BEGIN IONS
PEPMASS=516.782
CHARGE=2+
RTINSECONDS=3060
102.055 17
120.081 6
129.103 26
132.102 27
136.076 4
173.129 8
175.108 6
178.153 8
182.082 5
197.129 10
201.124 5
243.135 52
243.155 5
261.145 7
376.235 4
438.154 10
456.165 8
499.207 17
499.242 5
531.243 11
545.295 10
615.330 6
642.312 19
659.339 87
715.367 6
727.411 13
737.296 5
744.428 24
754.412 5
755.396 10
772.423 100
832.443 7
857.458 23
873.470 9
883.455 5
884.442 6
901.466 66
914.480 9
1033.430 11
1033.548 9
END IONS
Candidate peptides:
1. KLSSENIEL (99%)
Bonds covered: 4 of 8
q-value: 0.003
Precursor neutral mass: 1031.549 Da
Fragment annotation: b7 = 772.423 | b6 = 659.339 | b8 = 901.466 | y2-H2O = 243.135 | y1 = 132.102 | a7 = 744.428 | b6-NH3 = 642.312 | imm(E) = 102.055 | b5 = 545.295 | b7-NH3 = 755.396 | a8 = 873.470 | internal LS-CO = 173.129 | y2 = 261.145 | b8-NH3 = 884.442 | b7-H2O = 754.412 | b8-H2O = 883.455 | internal LS = 201.124

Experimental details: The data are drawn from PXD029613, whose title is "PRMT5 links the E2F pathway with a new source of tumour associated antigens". Taxonomy: Homo sapiens. HLA class I complexes immunoprecipitated with W6/32 antibody, eluted with acetic acid, peptides separated on ProSwift RP-1S into two pooled fractions (even/odd), label-free, Orbitrap Fusion Lumos. There was no protease digestion in this experiment. Spectrometer: Orbitrap Fusion Lumos.